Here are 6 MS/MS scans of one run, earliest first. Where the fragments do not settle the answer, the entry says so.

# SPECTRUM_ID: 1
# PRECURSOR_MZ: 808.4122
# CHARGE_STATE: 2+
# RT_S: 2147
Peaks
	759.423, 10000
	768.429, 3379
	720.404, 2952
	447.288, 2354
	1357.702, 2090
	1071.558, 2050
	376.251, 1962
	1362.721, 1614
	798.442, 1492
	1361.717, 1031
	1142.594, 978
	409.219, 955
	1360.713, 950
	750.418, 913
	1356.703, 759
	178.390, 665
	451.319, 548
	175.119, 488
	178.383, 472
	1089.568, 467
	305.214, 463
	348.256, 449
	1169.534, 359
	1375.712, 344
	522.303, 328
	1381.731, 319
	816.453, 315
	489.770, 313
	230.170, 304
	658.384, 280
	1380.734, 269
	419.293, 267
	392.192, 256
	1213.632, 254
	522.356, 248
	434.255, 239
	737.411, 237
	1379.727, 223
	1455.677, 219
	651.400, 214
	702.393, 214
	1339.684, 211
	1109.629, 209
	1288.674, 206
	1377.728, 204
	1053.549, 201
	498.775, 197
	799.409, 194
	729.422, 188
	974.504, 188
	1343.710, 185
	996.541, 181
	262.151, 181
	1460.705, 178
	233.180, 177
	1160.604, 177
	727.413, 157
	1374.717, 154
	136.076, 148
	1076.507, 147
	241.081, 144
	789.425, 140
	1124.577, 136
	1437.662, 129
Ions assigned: 175.119 y1; 262.151 y2; 409.219 y3; 522.303 y4; 720.404 y6; 1169.534 y11; 376.251 b1; 447.288 b2; 658.384 b5; 729.422 b6; 392.192 y3-NH3; 702.393 y6-H2O; 789.425 y7-H3PO4; 974.504 y10-H3PO4; 1071.558 y11-H3PO4; 1142.594 y12-H3PO4; 798.442 b7-H3PO4; 996.541 b9-H3PO4; 1076.507 b9-H2O; 1109.629 b10-H3PO4; 348.256 a1; 419.293 a2; 759.423 p-H3PO4++; 799.409 p-H2O++; 305.214 cleaved tag
Sequences that fit: {"(tmtpro)-AAPGGAS(ph)PTIFSR": "98%"}
PTMs: a TMTpro tag on the N-terminus and phosphorylation on S7 | Elemental formula: C62[13C]7H112N17[15N]2O23P | Monoisotopic mass: 1614.8092 Da | Precursor neutral mass: 1614.810 Da | Order taken from the database: P3-G5, P8-T9

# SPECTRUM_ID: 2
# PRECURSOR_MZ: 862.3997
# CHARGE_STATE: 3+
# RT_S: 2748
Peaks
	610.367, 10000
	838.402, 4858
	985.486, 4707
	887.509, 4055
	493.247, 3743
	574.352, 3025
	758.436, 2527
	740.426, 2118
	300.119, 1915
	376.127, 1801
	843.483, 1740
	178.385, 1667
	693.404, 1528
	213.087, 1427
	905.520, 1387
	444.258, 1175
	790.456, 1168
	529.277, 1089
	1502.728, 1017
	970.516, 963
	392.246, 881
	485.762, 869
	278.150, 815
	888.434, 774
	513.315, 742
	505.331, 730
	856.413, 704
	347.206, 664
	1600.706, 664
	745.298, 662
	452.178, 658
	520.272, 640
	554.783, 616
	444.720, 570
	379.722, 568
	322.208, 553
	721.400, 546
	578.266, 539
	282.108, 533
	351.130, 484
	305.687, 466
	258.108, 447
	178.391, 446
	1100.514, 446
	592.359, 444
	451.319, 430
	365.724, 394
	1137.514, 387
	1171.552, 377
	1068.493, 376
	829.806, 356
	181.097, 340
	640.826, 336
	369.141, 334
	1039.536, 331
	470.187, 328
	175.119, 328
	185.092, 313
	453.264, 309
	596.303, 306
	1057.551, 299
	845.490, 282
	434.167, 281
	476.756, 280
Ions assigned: 175.119 y1; 513.315 y4; 610.367 y5; 305.687 y5++; 888.434 y7; 444.720 y7++; 985.486 y8; 493.247 y8++; 1100.514 y9; 1171.552 y10; 392.246 b1; 505.331 b2; 856.413 b5; 1068.493 b7; 1600.706 b13; 693.404 y6-H3PO4; 347.206 y6-H3PO4++; 790.456 y7-H3PO4; 887.509 y8-H3PO4; 444.258 y8-H3PO4++; 574.352 b3-H3PO4; 758.436 b5-H3PO4; 838.402 b5-H2O; 970.516 b7-H3PO4; 1057.551 b8-H3PO4; 1137.514 b8-H2O; 1502.728 b13-H3PO4; 185.092 int. PS; 213.087 int. PD; 258.108 int. AAD; 282.108 int. SPD-H2O; 300.119 int. SPD; 376.127 int. PPT(ph)
Sequences that fit: {"(tmtpro)-SLS(ph)PSPDSSTAADPPT(ph)PPQLR": "90%", "(tmtpro)-SLSPS(ph)PDSSTAADPPT(ph)PPQLR": "10%"}
PTMs: a TMTpro tag on the N-terminus, phosphorylation on S3 and phosphorylation on T16 | Elemental formula: C98[13C]7H172N26[15N]2O43P2 | Monoisotopic mass: 2584.1784 Da | Precursor neutral mass: 2584.177 Da | Order taken from the database: S3-S5, P6-D7, S8-A11, P15-T16, P18-L20

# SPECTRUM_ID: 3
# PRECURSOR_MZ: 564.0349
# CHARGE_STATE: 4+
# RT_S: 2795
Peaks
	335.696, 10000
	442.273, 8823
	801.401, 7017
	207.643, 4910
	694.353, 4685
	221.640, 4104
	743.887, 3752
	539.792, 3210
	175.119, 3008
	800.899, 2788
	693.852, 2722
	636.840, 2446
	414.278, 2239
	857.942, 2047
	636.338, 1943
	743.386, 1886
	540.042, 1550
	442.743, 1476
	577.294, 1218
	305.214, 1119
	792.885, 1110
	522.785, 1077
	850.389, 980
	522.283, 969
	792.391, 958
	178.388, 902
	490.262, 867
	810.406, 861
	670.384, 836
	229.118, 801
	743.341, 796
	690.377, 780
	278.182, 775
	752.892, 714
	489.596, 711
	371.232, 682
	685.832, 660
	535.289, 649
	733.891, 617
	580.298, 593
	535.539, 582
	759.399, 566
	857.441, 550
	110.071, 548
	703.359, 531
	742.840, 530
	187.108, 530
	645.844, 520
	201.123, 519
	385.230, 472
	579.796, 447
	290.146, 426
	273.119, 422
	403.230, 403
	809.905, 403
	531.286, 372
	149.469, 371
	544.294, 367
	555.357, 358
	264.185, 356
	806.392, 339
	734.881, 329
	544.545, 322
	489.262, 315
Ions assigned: 175.119 y1; 290.146 y2; 403.230 y3; 490.262 y4; 577.294 y5; 690.377 y6; 742.840 y12++; 442.273 b1; 221.640 b1++; 555.357 b2; 278.182 b2++; 670.384 b3; 335.696 b3++; 385.230 b4++; 442.743 b5++; 273.119 y2-NH3; 759.399 y7-H3PO4; 522.283 y9-H3PO4++; 579.796 y10-H3PO4++; 636.338 y11-H3PO4++; 693.852 y12-H3PO4++; 743.386 y13-H3PO4++; 800.899 y14-H3PO4++; 857.441 y15-H3PO4++; 414.278 a1; 201.123 int. LS; 229.118 int. LD; 110.071 Imm-H; 305.214 cleaved tag; 522.785 y9-H3PO4++ M+1; 580.298 y10-H3PO4++ M+1; 636.840 y11-H3PO4++ M+1; 743.341 y12++ M+1
Sequences that fit: {"(tmtpro)-HLDVDLDRQS(ph)LSSIDR": "99%"}
PTMs: a TMTpro tag on the N-terminus and phosphorylation on S10 | Elemental formula: C85[13C]7H155N26[15N]2O35P | Monoisotopic mass: 2252.1123 Da | Precursor neutral mass: 2252.110 Da | Order taken from the database: L6-S10

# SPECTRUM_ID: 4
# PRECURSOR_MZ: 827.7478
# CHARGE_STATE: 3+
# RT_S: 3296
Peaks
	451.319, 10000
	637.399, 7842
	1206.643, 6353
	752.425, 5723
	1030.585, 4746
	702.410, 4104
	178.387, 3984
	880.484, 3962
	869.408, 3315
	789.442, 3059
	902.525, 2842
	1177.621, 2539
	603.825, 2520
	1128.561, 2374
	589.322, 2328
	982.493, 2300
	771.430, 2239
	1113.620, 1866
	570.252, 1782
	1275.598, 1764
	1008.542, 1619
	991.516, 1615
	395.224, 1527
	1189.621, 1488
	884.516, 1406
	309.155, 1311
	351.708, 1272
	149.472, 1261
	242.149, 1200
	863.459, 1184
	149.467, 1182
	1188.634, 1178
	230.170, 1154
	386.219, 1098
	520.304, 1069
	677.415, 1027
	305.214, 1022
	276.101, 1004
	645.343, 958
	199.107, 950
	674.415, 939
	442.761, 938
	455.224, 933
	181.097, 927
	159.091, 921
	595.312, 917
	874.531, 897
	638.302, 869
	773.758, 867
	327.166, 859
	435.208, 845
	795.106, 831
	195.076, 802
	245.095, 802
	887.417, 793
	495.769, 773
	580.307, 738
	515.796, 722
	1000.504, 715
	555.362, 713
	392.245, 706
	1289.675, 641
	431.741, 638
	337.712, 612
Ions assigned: 451.319 y1; 637.399 y2; 752.425 y3; 880.484 y4; 1008.542 y5; 1206.643 y7; 603.825 y7++; 392.245 b1; 520.304 b2; 887.417 b5; 1000.504 b6; 1128.561 b7; 1275.598 b8; 863.459 y4-NH3; 431.741 y4-H2O++; 991.516 y5-NH3; 495.769 y5-H2O++; 1188.634 y7-H2O; 1189.621 y7-NH3; 595.312 y7-NH3++; 1289.675 y8-CH4SO; 589.322 b3-H3PO4; 702.410 b4-H3PO4; 789.442 b5-H3PO4; 869.408 b5-H2O; 902.525 b6-H3PO4; 982.493 b6-H2O; 1030.585 b7-H3PO4; 1177.621 b8-H3PO4; 181.097 int. PT-H2O; 199.107 int. PT; 242.149 int. LQ; 245.095 int. M(ox)P; 276.101 int. QM(ox); 309.155 int. PTQ-H2O; 327.166 int. PTQ; 455.224 int. PTQQ; 570.252 int. PTQQD; 159.091 Imm-W; 305.214 cleaved tag
Sequences that fit: {"(tmtpro)-SQS(ph)LSLQM(ox)PTQQDWK(tmtpro)": "98%"}
PTMs: a TMTpro tag on the N-terminus, phosphorylation on S3, oxidation on M8 and a TMTpro tag on K15 | Elemental formula: C92[13C]14H172N23[15N]4O36PS | Monoisotopic mass: 2480.2268 Da | Precursor neutral mass: 2480.222 Da | Order taken from the database: S3-S5, P9-T10

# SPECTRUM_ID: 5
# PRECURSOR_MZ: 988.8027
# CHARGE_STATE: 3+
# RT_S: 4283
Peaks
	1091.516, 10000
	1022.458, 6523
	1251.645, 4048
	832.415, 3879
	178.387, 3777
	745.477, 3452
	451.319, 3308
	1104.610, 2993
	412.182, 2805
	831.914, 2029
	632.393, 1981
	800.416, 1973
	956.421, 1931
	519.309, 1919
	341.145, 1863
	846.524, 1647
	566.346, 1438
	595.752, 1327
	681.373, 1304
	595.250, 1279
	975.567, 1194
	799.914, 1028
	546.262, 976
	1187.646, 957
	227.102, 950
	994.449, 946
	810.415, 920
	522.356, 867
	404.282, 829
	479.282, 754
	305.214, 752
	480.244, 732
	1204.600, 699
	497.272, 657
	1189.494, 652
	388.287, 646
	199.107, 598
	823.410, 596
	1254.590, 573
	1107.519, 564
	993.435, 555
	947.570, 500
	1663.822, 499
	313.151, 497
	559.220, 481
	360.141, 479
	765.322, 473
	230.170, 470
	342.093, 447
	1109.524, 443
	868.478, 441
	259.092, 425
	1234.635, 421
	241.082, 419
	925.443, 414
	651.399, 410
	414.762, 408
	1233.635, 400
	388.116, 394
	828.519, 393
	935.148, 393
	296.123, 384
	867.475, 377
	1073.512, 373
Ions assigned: 451.319 y1; 566.346 y2; 681.373 y3; 810.415 y4; 925.443 y5; 1189.494 y7; 595.250 y7++; 404.282 b1; 519.309 b2; 632.393 b3; 745.477 b4; 846.524 b5; 975.567 b6; 1104.610 b7; 1251.645 b8; 1091.516 y7-H3PO4; 546.262 y7-H3PO4++; 1204.600 y8-H3PO4; 828.519 b5-H2O; 1187.646 b8-CH4SO; 1233.635 b8-H2O; 947.570 a6; 199.107 int. PE-CO; 227.102 int. PE; 241.082 int. EE-H2O; 259.092 int. EE; 341.145 int. PEN; 360.141 int. TEE; 412.182 int. PENA; 305.214 cleaved tag; 595.752 y7++ M+1; 1234.635 b8-H2O M+1
Sequences that fit: {"(tmtpro)-VDIITEEM(ox)PENALPS(ph)DEDDK(tmtpro)": "99%"}
PTMs: a TMTpro tag on the N-terminus, oxidation on M8, phosphorylation on S15 and a TMTpro tag on K20 | Elemental formula: C110[13C]14H201N24[15N]4O50PS | Monoisotopic mass: 2963.3856 Da | Precursor neutral mass: 2963.386 Da | Order taken from the database: P9-L13, P14-S15

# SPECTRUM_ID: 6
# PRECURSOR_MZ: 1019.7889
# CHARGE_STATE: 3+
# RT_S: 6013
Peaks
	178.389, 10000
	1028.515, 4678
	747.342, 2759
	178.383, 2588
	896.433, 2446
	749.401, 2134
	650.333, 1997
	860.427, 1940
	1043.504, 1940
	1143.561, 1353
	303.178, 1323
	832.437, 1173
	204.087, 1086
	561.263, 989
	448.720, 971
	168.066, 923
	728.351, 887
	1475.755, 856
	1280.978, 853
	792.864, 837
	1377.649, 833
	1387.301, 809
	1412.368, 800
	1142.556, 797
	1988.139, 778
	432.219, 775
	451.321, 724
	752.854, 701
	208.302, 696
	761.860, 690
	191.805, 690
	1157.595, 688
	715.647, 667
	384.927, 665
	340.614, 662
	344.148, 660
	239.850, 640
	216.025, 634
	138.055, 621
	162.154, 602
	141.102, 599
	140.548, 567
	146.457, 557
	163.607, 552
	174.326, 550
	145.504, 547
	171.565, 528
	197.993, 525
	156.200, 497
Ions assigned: 303.178 y2; 432.219 y3; 561.263 y4; 747.342 y5; 860.427 y6; 1028.515 y8; 1142.556 y9; 650.333 b3; 749.401 b4; 896.433 b5; 1043.504 b6; 832.437 b5-CH4SO; 344.148 int. EDV
Sequences that fit: {"(tmtpro)-TEDVM(ox)FIS(ph)DNESFNPALWEEQR": "50%", "(tmtpro)-TEDVM(ox)FISDNES(ph)FNPALWEEQR": "45%"}
Precursor neutral mass: 3056.345 Da

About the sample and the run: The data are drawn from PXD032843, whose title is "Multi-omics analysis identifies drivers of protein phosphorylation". Organism of origin: Mus musculus. Urea lysis, reduction/alkylation, Lys-C/trypsin digestion, TMT16plex (heart, kidney) or TMT11plex (liver) labelling with pooled reference channel, Fe-NTA phosphopeptide enrichment; nanoLC on Orbitrap Eclipse/Lumos, SPS-MS3, FAIMS. Sample conditions: strain: Collaborative Cross strains (mixed in multiplex); material: kidney; treatment: fasted 6 hours; extract: Fe-NTA phosphopeptide enrichment; multiplexed samples: male and female mice of 58 Collaborative Cross strains plus pooled reference. For digestion, trypsin was used. Acquired with HCD fragmentation.